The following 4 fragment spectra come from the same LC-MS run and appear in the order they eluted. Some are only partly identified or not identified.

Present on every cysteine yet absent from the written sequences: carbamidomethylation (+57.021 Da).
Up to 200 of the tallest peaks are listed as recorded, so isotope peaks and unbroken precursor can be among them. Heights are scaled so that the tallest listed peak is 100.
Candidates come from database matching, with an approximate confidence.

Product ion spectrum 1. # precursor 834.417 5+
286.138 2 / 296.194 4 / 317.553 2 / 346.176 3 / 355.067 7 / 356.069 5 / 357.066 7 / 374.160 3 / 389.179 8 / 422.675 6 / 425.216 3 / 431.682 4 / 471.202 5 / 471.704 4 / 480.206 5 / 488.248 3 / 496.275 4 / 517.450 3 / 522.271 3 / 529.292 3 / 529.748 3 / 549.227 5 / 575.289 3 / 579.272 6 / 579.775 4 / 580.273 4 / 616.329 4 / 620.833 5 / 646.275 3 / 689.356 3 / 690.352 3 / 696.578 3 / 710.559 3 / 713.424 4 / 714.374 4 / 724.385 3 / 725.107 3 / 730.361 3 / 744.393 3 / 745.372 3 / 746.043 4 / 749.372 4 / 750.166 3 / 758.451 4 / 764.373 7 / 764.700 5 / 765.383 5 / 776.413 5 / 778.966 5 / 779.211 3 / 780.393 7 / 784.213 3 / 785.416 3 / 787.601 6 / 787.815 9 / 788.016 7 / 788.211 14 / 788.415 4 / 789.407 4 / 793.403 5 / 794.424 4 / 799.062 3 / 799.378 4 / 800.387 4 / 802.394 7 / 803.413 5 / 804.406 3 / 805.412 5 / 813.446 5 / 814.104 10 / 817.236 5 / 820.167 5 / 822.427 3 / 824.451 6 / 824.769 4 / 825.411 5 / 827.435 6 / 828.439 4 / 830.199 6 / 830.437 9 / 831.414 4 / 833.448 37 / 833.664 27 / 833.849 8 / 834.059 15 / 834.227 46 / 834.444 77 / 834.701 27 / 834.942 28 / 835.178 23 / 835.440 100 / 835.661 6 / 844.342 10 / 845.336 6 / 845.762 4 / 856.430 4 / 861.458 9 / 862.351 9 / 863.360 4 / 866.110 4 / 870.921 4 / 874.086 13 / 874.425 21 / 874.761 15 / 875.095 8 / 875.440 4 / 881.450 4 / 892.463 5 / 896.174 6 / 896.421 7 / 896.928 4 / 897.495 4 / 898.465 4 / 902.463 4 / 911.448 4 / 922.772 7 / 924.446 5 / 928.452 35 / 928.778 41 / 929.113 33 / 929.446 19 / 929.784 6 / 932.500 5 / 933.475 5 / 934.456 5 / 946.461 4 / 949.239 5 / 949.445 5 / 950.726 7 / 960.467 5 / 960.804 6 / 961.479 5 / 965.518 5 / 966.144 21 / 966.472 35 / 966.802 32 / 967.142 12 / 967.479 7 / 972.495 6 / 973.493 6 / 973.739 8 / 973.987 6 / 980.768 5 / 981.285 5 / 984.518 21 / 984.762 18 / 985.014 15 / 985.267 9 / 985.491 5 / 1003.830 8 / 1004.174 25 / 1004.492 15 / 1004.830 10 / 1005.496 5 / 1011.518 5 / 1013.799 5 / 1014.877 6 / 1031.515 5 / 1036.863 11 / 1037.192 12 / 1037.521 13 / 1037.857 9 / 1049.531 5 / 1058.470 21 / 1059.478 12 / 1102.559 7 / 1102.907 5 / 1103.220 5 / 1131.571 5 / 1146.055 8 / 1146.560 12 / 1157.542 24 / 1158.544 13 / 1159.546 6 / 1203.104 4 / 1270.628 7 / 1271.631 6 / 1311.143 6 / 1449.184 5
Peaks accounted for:
749.372 y7
620.833 y11²⁺
689.356 y12²⁺
803.413 y14²⁺
1146.560 y20²⁺
1203.104 y21²⁺
802.394 y21³⁺
1311.143 y23²⁺
1449.184 y25²⁺
1004.174 y26³⁺
1102.559 y29³⁺
1131.571 y30³⁺
549.227 b5
646.275 b6
862.351 b8
1058.470 b10
1157.542 b11
1270.628 b12
794.424 y14-H2O²⁺
911.448 y16-H2O²⁺
844.342 b8-H2O
296.194 int. PVV
863.360 b8 iso1
1059.478 b10 iso1
1158.544 b11 iso1
1159.546 b11 iso2
1271.631 b12 iso1
Call: YPSSNPESPVVILYSEIGHEEFSN[Deamidated]IHHQLISKSNEGK isolated at M+1
P(correct): 45%
Could also be: YPSSNPESPVVILYSEIGHEEFSNIHHQLISKSNEGK isolated at M+2, 40%

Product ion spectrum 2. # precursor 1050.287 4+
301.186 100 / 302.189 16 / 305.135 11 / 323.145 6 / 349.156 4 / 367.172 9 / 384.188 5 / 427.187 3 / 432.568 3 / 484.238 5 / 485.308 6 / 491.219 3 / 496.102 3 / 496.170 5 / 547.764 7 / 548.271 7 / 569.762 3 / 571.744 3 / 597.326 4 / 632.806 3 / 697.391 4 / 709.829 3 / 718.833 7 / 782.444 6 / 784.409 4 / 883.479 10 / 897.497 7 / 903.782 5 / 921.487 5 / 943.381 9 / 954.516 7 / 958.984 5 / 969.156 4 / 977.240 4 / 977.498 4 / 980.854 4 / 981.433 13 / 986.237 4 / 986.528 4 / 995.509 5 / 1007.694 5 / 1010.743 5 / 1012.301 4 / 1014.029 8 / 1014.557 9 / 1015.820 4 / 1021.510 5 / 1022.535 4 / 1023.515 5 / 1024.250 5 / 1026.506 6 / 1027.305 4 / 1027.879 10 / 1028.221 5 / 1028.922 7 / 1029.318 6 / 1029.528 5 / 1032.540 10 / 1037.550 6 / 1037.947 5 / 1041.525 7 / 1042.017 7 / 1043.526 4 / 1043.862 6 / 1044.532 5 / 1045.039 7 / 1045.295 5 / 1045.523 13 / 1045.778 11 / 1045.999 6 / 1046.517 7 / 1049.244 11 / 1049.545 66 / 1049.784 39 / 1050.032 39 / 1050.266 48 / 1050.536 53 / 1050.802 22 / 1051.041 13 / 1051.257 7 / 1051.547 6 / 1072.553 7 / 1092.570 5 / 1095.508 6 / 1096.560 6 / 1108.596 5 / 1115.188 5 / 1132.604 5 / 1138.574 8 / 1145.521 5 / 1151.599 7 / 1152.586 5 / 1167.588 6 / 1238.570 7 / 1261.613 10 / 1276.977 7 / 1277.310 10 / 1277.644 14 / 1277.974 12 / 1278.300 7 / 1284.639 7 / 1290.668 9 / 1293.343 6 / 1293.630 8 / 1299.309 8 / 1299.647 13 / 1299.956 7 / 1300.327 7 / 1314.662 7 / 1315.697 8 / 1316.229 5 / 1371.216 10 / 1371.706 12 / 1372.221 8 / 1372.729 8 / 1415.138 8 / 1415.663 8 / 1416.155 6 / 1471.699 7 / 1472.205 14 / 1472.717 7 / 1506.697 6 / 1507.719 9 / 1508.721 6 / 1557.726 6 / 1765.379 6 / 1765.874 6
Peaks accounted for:
301.186 y3
485.308 y5
697.391 y7
784.409 y8
897.497 y9
1371.216 y25²⁺
1138.574 y31³⁺
1276.977 y36³⁺
367.172 b3
427.187 b9²⁺
981.433 b10
491.219 b10²⁺
547.764 b11²⁺
1506.697 b27²⁺
349.156 b3-H2O
718.833 b14-H2O²⁺
1045.039 p-H2O⁴⁺
302.189 y3 iso1
548.271 b11²⁺ iso1
1045.295 p-H2O⁴⁺ iso1
1277.310 y36³⁺ iso1
1277.644 y36³⁺ iso2
1277.974 y36³⁺ iso3
Call: HTQPSSSGAQLCTVYYASLNFRDIMLATGKLSPDAIPGK isolated at M+3
P(correct): 80%
Could also be: HTQPSSSGAQLCTVYYASLN[Deamidated]FRDIMLATGKLSPDAIPGK isolated at M+2, 10%

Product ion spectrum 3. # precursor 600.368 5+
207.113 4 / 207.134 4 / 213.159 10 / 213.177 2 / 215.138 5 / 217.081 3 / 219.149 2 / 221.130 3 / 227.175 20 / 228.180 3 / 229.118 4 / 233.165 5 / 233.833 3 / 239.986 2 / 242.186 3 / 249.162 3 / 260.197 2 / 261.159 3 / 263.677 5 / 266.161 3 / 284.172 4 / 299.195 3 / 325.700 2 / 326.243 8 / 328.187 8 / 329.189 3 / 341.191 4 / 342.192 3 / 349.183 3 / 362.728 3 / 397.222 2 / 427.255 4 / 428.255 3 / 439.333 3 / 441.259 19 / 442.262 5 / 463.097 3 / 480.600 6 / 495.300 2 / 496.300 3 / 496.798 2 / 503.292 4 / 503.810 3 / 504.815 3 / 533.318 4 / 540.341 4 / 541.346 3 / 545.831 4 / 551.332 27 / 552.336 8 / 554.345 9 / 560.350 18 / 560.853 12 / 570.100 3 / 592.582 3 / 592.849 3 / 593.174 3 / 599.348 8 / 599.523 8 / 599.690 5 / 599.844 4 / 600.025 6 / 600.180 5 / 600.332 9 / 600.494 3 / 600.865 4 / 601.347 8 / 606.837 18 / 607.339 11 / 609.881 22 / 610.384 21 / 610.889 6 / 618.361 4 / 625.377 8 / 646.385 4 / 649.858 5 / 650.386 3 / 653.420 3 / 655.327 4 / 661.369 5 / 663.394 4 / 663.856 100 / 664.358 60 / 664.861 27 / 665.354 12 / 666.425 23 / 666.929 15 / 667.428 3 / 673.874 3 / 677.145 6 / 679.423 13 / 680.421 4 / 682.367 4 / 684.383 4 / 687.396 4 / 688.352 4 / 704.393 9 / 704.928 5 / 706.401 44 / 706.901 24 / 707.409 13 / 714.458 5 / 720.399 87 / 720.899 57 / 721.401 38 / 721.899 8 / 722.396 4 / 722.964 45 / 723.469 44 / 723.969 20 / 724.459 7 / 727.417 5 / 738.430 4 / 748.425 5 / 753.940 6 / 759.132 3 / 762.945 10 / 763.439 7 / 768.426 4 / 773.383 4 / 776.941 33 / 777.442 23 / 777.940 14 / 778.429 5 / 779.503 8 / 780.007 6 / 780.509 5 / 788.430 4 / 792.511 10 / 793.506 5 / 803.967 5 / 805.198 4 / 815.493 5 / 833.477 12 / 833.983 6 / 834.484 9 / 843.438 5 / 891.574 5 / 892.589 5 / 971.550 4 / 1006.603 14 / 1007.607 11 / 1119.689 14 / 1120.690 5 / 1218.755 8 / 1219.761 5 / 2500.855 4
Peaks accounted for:
284.172 y2
341.191 y3
551.332 y5
679.423 y6
792.511 y7
891.574 y8
1006.603 y9
503.810 y9²⁺
1119.689 y10
560.350 y10²⁺
1218.755 y11
609.881 y11²⁺
666.425 y12²⁺
722.964 y13²⁺
779.503 y14²⁺
441.259 b4
221.130 b4²⁺
554.345 b5
625.377 b6
362.728 b7²⁺
606.837 b11²⁺
663.856 b12²⁺
720.399 b13²⁺
480.600 b13³⁺
776.941 b14²⁺
833.477 b15²⁺
266.161 y2-H2O
495.300 y9-NH3²⁺
714.458 y13-NH3²⁺
768.426 b14-NH3²⁺
213.159 int. VI
227.175 int. LI
229.118 int. LD
242.186 int. LK
326.243 int. LIV
328.187 int. VLD
427.255 int. VLDV
228.180 int. LI iso1
329.189 int. VLD iso1
442.262 b4 iso1
552.336 y5 iso1
560.853 y10²⁺ iso1
607.339 b11²⁺ iso1
610.384 y11²⁺ iso1
610.889 y11²⁺ iso2
664.358 b12²⁺ iso1
664.861 b12²⁺ iso2
666.929 y12²⁺ iso1
667.428 y12²⁺ iso2
680.421 y6 iso1
720.899 b13²⁺ iso1
721.401 b13²⁺ iso2
721.899 b13²⁺ iso3
723.469 y13²⁺ iso1
723.969 y13²⁺ iso2
777.442 b14²⁺ iso1
777.940 b14²⁺ iso2
780.007 y14²⁺ iso1
780.509 y14²⁺ iso2
833.983 b15²⁺ iso1
834.484 b15²⁺ iso2
1007.607 y9 iso1
1120.690 y10 iso1
1219.761 y11 iso1
Call: GRQVIAVARTCNLILIVLDVLKPLGHK isolated at M+1
P(correct): 99%
Explained intensity: 70% | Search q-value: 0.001

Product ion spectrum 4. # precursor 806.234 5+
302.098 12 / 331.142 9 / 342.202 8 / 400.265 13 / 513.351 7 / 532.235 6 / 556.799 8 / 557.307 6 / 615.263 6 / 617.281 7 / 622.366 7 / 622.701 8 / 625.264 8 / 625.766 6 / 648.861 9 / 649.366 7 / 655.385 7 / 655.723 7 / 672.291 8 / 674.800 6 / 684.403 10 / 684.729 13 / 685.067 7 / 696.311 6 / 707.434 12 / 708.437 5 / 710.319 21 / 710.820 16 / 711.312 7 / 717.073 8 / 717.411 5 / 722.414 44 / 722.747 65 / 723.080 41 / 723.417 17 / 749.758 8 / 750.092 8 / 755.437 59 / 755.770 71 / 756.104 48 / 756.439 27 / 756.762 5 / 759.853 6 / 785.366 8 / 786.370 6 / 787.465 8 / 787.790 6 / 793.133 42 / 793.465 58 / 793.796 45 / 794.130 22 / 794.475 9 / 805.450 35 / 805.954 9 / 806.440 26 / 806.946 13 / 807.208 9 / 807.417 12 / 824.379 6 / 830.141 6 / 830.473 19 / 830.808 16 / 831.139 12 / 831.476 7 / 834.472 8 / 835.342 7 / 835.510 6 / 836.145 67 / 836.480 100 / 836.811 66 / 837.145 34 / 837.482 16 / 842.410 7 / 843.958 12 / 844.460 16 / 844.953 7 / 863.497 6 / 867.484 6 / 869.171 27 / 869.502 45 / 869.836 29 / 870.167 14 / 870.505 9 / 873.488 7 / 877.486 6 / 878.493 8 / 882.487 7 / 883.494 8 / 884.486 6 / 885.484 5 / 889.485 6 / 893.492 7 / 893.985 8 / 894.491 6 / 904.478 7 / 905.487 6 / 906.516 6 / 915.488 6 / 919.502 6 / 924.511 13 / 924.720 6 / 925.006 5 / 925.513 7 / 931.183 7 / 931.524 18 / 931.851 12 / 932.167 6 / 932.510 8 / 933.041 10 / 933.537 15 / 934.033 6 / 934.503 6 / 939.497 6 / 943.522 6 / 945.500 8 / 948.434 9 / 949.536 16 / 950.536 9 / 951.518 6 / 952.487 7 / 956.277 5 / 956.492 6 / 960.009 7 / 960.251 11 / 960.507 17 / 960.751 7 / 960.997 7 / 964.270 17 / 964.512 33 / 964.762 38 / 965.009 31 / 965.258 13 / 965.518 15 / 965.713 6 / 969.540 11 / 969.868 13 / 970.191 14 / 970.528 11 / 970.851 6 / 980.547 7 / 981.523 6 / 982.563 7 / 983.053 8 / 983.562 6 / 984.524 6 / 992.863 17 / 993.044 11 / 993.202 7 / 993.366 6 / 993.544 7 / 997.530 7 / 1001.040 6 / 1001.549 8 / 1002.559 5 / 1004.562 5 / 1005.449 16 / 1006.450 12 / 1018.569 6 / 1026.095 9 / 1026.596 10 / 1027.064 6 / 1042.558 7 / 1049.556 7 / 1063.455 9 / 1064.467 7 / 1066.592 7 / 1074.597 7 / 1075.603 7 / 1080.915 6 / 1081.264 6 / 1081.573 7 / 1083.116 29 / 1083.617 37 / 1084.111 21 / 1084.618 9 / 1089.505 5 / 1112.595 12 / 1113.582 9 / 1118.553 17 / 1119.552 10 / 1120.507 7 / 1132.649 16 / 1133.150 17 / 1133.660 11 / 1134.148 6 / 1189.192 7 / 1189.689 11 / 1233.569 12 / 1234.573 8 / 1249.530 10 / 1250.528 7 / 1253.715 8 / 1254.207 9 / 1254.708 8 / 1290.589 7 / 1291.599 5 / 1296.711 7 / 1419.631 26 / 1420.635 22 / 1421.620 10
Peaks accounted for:
400.265 y3
513.351 y4
707.434 y6
949.536 y8
1112.595 y9
556.799 y9²⁺
1296.711 y11
648.861 y11²⁺
933.041 y16²⁺
622.366 y16³⁺
655.385 y17³⁺
1026.095 y18²⁺
684.403 y18³⁺
1083.116 y19²⁺
722.414 y19³⁺
1132.649 y20²⁺
755.437 y20³⁺
1189.192 y21²⁺
793.133 y21³⁺
1253.715 y22²⁺
836.145 y22³⁺
869.171 y23³⁺
931.183 y25³⁺
969.540 y26³⁺
331.142 b3
672.291 b6
785.366 b7
1005.449 b9
1118.553 b10
1233.569 b11
617.281 b11²⁺
1290.589 b12
1419.631 b13
710.319 b13²⁺
759.853 b14²⁺
824.379 b15²⁺
1074.597 y19-NH3²⁺
302.098 int. DGE
342.202 int. VEL
622.701 y16³⁺ iso1
649.366 y11²⁺ iso1
655.723 y17³⁺ iso1
708.437 y6 iso1
710.820 b13²⁺ iso1
722.747 y19³⁺ iso1
723.080 y19³⁺ iso2
723.417 y19³⁺ iso3
755.770 y20³⁺ iso1
756.104 y20³⁺ iso2
756.439 y20³⁺ iso3
786.370 b7 iso1
793.465 y21³⁺ iso1
793.796 y21³⁺ iso2
794.130 y21³⁺ iso3
836.480 y22³⁺ iso1
836.811 y22³⁺ iso2
837.145 y22³⁺ iso3
869.502 y23³⁺ iso1
869.836 y23³⁺ iso2
870.167 y23³⁺ iso3
931.524 y25³⁺ iso1
931.851 y25³⁺ iso2
933.537 y16²⁺ iso1
934.033 y16²⁺ iso2
950.536 y8 iso1
969.868 y26³⁺ iso1
1006.450 b9 iso1
1026.596 y18²⁺ iso1
1083.617 y19²⁺ iso1
1084.111 y19²⁺ iso2
1084.618 y19²⁺ iso3
1119.552 b10 iso1
1133.150 y20²⁺ iso1
1133.660 y20²⁺ iso2
1189.689 y21²⁺ iso1
1234.573 b11 iso1
1254.207 y22²⁺ iso1
1254.708 y22²⁺ iso2
1291.599 b12 iso1
1420.635 b13 iso1
Call: AVCGFHLGYLDGEVELVNSVVTRLVALYNQGHIKPR isolated at M+3
P(correct): 99%
Explained intensity: 60% | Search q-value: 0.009

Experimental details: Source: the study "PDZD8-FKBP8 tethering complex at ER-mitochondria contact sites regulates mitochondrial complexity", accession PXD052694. Material from Mus musculus was analysed. The sample: strain: Neuro2a; material: cells; genotype: Pdzd8-V5-TurboID knock-in; treatment: biotin; dose: 50 µM; time: 30 min; medium: DMEM complete; extract: streptavidin-enriched biotinylated peptides. For digestion, trypsin was used. The instrument in this experiment was Q Exactive.